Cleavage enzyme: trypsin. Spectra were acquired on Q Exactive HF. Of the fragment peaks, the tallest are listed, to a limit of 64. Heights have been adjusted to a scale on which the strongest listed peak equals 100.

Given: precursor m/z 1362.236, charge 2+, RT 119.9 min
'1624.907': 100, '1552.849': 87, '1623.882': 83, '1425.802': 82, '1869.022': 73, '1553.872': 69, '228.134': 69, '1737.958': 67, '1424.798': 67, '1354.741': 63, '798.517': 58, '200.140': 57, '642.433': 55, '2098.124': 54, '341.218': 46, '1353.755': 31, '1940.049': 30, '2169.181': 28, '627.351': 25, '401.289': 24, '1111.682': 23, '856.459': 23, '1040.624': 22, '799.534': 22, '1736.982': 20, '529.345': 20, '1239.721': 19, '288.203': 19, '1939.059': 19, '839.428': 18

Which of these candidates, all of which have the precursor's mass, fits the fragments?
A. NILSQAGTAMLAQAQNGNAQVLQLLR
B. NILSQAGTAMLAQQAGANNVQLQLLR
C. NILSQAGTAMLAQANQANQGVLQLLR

Answer C: NILSQAGTAMLAQANQANQGVLQLLR. Matched fragment ions of the b and y series: 14 for A, 13 for B and 17 for C.

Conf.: confident, 99%
Ions assigned: a2 (200.140); b2 (228.134); y2 (288.203); b3 (341.218); y3 (401.289); y4 (529.345); b6 (627.351); y5 (642.433); y7 (798.517); b9-NH3 (839.428); b9 (856.459); y9 (1040.624); y11 (1239.721); y12 (1353.755); y13 (1424.798); y13 13C (1425.802); y14 (1552.849); y15 (1623.882); y16 (1736.982); y18 (1939.059); y18 13C (1940.049)